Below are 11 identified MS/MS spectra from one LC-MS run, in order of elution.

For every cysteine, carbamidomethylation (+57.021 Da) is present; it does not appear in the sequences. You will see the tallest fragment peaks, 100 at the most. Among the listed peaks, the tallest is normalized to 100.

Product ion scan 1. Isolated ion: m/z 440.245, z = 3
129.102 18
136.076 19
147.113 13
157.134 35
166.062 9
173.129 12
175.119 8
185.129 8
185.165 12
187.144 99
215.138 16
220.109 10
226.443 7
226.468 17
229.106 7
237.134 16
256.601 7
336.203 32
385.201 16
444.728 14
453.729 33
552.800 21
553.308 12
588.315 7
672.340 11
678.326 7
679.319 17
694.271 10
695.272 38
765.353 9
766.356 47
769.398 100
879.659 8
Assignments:
y7	769.398
a2	187.144
y8++	453.729
int. VVH	336.203
y10++	552.800
int. VH	237.134
b2	215.138
y7++	385.201
y8-H2O++	444.728
y6	672.340
y1	175.119
Ranking:
* TLVVHPASTTHR | 90%

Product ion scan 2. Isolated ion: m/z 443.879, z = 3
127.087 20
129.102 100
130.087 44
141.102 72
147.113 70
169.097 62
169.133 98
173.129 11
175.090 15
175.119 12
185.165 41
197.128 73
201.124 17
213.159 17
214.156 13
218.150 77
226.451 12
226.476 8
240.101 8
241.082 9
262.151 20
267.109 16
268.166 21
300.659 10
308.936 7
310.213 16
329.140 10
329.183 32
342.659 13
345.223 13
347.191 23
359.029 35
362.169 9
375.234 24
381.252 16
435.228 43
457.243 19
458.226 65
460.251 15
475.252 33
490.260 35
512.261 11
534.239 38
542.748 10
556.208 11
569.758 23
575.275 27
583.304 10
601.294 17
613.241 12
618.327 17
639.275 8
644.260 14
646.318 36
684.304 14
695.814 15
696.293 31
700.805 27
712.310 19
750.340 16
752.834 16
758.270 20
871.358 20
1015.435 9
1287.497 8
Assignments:
y4	490.260
y3	375.234
y2	262.151
b7	712.310
y5	618.327
y5-NH3	601.294
a2	175.090
b6	613.241
y1	175.119
y5-H2O++	300.659
Ranking:
* AMEHSGVQDISR | 90%

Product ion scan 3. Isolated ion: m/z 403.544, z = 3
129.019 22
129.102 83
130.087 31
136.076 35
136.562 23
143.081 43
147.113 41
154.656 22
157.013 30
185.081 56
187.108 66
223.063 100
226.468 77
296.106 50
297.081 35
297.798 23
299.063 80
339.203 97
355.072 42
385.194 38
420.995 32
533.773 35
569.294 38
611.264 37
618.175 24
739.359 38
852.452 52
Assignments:
y1-H2O	129.102
y7	852.452
b2	143.081
y1	147.113
y6	739.359
y10++	569.294
y5	611.264
y9++	533.773
imm Y	136.076
y1-NH3	130.087
Ranking:
* AADVLKDEGYK | 99%

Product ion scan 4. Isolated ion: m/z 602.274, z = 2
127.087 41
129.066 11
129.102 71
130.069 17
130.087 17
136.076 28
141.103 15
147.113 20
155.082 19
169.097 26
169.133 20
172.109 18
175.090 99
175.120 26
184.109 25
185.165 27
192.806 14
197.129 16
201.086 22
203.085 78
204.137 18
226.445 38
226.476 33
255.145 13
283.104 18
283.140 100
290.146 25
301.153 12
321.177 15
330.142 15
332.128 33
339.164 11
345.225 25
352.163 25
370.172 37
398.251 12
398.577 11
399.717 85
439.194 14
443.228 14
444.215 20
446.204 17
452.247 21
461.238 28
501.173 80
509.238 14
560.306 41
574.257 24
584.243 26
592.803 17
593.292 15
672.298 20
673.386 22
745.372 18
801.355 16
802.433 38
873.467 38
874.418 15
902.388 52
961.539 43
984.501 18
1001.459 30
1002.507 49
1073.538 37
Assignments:
a2	175.090
b2	203.085
y1-H2O	129.102
y8	902.388
y9	1001.459
imm Y	136.076
y6	672.298
y1	147.113
y1-NH3	130.087
y3	321.177
y5	509.238
Ranking:
* AMVTEYGMSSK | 99%

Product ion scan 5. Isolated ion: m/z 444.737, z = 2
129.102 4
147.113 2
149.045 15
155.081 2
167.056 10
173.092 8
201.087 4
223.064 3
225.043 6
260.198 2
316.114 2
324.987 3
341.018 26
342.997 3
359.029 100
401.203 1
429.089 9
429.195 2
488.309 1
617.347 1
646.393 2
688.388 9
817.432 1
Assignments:
y6	688.388
a2	173.092
b2	201.087
y1-H2O	129.102
y2	260.198
y1	147.113
y5	617.347
y4	488.309
y7	817.432
Ranking:
* AEAEDLLK | 90%

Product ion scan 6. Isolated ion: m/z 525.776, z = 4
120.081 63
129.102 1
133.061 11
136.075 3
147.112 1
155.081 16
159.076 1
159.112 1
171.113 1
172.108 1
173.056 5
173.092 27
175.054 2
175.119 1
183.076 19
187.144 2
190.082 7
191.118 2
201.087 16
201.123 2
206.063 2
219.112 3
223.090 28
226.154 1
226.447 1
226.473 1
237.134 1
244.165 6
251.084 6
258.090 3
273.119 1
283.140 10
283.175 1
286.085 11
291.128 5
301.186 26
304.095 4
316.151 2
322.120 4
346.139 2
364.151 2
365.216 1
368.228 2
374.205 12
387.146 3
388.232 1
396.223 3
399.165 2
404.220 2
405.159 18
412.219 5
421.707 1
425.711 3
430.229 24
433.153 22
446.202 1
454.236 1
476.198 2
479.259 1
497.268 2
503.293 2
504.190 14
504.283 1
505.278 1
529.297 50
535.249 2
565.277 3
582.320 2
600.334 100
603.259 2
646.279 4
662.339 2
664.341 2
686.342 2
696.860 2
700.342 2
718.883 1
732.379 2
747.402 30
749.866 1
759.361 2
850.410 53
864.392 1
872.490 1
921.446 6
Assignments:
b5++	283.140
b4++	219.112
b5	565.277
y5	503.293
y4	404.220
b6	664.341
b13++	700.342
y13++	662.339
y1	175.119
y9	872.490
y10++	505.278
b14++	749.866
y14++	718.883
b2	237.134
Ranking:
* HVEAQVIADQHGNVVVAGTR | 90%

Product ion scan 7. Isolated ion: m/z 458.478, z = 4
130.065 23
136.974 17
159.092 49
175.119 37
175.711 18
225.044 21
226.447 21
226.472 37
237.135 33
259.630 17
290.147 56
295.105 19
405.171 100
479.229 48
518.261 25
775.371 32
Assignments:
y3	405.171
y2	290.147
imm W	159.092
b9++	479.229
y1	175.119
int. VH	237.135
y6	775.371
y4	518.261
y4++	259.630
Ranking:
* NVHIGPSDHVAWLDDR | 90%

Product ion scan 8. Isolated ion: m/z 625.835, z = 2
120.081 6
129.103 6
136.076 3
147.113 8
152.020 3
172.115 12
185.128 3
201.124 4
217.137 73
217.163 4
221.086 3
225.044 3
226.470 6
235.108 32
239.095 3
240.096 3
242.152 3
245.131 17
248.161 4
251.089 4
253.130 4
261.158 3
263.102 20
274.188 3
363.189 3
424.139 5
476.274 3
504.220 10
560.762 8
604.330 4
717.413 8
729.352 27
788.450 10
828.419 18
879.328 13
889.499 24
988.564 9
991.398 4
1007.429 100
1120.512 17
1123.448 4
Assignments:
a2	235.108
y8	889.499
b2	263.102
y7	788.450
y9	988.564
y1	147.113
y6	717.413
imm F	120.081
y1-H2O	129.103
y2	248.161
y5	604.330
y4	476.274
y3	363.189
Ranking:
* DFVTALQLDTK | 99%

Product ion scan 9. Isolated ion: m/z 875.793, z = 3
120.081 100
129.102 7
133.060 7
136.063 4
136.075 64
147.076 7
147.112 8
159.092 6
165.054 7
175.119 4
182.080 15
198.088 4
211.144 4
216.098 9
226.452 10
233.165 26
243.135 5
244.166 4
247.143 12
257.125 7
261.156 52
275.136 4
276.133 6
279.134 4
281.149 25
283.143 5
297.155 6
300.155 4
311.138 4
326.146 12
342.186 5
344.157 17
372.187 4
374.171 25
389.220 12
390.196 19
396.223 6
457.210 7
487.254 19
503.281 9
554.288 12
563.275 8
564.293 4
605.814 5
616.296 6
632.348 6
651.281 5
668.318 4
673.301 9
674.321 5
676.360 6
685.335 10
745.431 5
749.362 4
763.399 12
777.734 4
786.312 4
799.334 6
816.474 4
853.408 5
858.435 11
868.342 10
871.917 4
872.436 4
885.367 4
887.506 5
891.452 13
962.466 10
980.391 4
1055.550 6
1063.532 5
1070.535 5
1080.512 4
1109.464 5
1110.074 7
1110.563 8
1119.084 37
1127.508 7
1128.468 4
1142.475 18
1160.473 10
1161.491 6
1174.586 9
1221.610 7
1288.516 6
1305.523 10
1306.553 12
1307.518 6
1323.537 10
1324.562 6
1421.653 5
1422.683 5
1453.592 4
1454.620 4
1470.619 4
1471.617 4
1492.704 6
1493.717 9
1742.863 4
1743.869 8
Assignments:
imm F	120.081
b2	261.156
y22++	1119.084
a2	233.165
y8	891.452
y7	763.399
b3	389.220
y15 13C	1493.717
y23-NH3++	1174.586
y22-NH3++	1110.563
y5	563.275
y17 13C	1743.869
y12	1221.610
y22-H2O++	1110.074
int. PAQVVH	632.348
y15	1492.704
int. PAQV	396.223
int. QPA	297.155
y6	676.360
y10	1063.532
y21++	1070.535
y17	1742.863
y1	175.119
b3-NH3	372.187
Ranking:
* LFQPAQVVHLAAETGTAQSLSEATR | 99%

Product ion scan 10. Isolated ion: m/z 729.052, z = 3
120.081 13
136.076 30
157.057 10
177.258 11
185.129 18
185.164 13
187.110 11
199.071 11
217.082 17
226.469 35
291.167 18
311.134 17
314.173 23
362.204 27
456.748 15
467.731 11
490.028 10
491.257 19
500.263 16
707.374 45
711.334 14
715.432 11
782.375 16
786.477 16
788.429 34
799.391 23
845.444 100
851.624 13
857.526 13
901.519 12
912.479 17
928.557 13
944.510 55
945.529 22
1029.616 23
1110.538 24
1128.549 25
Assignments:
y10	845.444
y11	944.510
y9	788.429
y4	362.204
b10	1128.549
b10-H2O	1110.538
b7	799.391
int. AL	185.129
y3	291.167
b8	912.479
int. SE	217.082
b3-NH3	311.134
b7-NH3	782.375
int. SE-H2O	199.071
Ranking:
* QAQITQEISEIVGGANALAGSK | 90%

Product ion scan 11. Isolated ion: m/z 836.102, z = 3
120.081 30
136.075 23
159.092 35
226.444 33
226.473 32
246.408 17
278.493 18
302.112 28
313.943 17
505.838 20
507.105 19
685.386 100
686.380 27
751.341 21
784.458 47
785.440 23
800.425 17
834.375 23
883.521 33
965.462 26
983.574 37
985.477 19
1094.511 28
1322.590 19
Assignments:
y7	685.386
y8	784.458
y9	883.521
imm F	120.081
b9	1094.511
b8	965.462
imm Y	136.075
b7-H2O	834.375
b11	1322.590
Ranking:
* EPVFSEYLELDLSTVVPSISGPK | 90%

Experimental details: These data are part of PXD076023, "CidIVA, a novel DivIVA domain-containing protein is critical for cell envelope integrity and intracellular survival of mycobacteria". The study examines the function of DivIVA-domain proteins of Mycobacterium smegmatis, here the interaction partners of Msm5083 in lipid biogenesis. Anti-FLAG immunoprecipitates from a strain expressing 3XFLAG-tagged Msm5083 and from a control strain carrying the empty 3XFLAG vector, both grown 12 h, were compared in four biological replicates each. Proteins were cut into peptides with trypsin. Instrument and fragmentation method: orbitrap, HCD.